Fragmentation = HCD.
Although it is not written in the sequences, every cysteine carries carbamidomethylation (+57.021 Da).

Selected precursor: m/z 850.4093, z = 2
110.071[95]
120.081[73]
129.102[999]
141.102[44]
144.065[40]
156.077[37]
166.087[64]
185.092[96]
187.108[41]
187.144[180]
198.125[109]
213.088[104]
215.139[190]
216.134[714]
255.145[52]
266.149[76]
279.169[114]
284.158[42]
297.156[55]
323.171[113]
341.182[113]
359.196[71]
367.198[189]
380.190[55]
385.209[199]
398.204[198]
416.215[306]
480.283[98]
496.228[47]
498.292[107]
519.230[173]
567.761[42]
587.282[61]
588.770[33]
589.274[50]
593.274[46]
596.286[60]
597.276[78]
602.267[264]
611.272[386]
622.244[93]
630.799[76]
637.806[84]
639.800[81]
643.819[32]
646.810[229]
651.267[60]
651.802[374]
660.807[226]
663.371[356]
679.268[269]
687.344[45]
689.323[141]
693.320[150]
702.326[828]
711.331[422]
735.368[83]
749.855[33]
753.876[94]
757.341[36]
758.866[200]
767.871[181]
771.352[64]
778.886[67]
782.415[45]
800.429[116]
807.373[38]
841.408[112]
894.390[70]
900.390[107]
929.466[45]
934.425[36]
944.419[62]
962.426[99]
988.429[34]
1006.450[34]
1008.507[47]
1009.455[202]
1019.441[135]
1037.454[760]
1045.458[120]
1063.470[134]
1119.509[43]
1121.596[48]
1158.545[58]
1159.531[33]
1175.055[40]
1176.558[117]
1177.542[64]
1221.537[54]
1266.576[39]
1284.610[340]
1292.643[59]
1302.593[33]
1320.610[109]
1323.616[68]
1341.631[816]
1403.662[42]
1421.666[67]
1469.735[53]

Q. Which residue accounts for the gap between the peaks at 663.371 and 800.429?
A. The spacing of 137.058 matches histidine (H), whose residue mass is 137.059.

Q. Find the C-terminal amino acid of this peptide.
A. Phenylalanine (F)

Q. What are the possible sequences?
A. [Acetyl]-TSKGPEEEHPSVTLF [99%]

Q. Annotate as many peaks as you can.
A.
702.326,b13-H2O^2
1341.631,y12
1037.454,b9
216.134,internal SK
711.331,b13^2
611.272,b11^2
651.802,b12-H2O^2
663.371,y6
1284.610,y11
416.215,b4
602.267,b11-H2O^2
660.807,b12^2
1009.455,a9
758.866,b14-H2O^2
385.209,internal PSVT
398.204,b4-H2O
215.139,internal TL
767.871,b14^2
187.144,internal TL-CO
519.230,b9^2
1019.441,b9-H2O
800.429,y7
279.169,y2
341.182,b3-H2O
841.408,precursor-H2O^2
198.125,internal SK-H2O
1320.610,b12
498.292,internal PSVTL
900.390,b8
213.088,b2-H2O
185.092,internal PS
110.071,immonium H
622.244,internal PEEEH
735.368,y13^2
266.149,internal PSV-H2O
120.081,immonium F
359.196,b3
1323.616,y12-H2O
1421.666,b13
778.886,y14^2
771.352,b7
166.087,y1
1221.537,b11
1469.735,y13
929.466,y8
782.415,y7-H2O
567.761,b10^2
284.158,internal PSV
187.108,internal SV
144.065,b1
1302.593,b12-H2O

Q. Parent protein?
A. Aminoacylase-1 (ACY1, Q03154), residues 2 to 16.

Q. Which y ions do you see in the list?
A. y1, y2, y6, y7, y8, y11, y12, y13 and y14.